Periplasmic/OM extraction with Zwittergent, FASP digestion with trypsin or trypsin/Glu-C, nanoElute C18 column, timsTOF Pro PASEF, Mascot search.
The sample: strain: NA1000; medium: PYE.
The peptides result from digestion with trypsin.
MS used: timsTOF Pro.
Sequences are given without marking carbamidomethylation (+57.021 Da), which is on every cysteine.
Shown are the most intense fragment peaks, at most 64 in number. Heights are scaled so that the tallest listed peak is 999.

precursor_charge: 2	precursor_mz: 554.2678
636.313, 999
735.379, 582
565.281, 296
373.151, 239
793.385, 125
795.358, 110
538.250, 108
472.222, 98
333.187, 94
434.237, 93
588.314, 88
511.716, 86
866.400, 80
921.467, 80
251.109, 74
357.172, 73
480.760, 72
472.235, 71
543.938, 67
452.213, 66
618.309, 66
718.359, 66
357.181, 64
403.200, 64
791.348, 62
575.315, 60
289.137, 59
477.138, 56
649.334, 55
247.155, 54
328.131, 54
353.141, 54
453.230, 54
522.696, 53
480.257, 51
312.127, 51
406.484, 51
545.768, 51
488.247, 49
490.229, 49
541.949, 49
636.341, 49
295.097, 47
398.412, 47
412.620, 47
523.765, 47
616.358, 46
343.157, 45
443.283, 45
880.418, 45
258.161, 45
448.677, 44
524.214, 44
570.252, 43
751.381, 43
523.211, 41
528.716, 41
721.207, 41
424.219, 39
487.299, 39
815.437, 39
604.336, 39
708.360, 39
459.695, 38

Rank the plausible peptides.
DAWVAMTSAR, confident, 99%

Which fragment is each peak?
333.187	y3
373.151	b3
403.200	internal VAMT
434.237	y4
472.222	b4
488.247	y9-NH3²⁺
565.281	y5
618.309	y6-H2O
636.313	y6
718.359	y7-NH3
735.379	y7
921.467	y8

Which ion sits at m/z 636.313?
m/z 636.313 is identified as y6, representing the last 6 residues (AMTSAR), charge 1+.

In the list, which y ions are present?
y3, y4, y5, y6, y7 and y8.